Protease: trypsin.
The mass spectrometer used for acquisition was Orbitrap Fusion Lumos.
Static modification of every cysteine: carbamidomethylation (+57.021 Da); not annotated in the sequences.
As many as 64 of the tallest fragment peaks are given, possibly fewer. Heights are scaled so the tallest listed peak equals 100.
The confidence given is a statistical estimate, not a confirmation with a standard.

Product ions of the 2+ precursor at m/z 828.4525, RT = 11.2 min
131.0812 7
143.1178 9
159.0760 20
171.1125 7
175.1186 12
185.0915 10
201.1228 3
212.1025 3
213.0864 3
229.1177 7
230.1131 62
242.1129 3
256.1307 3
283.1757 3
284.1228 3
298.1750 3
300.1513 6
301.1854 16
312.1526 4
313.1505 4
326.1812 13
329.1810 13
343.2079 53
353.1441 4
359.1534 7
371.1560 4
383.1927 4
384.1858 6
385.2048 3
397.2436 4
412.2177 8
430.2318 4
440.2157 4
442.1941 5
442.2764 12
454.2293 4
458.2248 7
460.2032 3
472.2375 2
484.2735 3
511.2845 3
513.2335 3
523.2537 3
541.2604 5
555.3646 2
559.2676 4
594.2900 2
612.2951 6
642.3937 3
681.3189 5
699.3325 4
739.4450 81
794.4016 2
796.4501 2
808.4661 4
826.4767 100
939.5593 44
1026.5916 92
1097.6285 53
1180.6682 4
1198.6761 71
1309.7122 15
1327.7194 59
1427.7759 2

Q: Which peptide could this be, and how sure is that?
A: SAAVETASLSPSLVPAR
Confidence: 0.99

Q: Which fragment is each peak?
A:
mz,ion
131.0812,a2
143.1178,AV-CO internal
159.0760,b2
171.1125,AV internal
175.1186,y1
185.0915,SP internal
201.1228,SL internal
212.1025,b3-H2O
229.1177,VE internal
230.1131,b3
298.1750,LSP internal
301.1854,a4
326.1812,y3-NH3
329.1810,b4
343.2079,y3
385.2048,SLSP internal
397.2436,PSLV internal
430.2318,a5
440.2157,b5-H2O
442.2764,y4
458.2248,b5
541.2604,b6-H2O
555.3646,y5
559.2676,b6
612.2951,b7-H2O
642.3937,y6
699.3325,b8-H2O
739.4450,y7
808.4661,y8-H2O
826.4767,y8
939.5593,y9
1026.5916,y10
1097.6285,y11
1180.6682,y12-H2O
1198.6761,y12
1309.7122,y13-H2O
1327.7194,y13

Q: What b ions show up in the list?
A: b2, b3, b4, b5 and b6.

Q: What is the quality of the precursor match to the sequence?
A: From the calculated m/z, 828.4518, an error of +0.9 ppm follows.

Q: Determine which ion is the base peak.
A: Assignment for m/z 826.4767: y8, i.e. the last 8 residues (SPSLVPAR), charge 1+.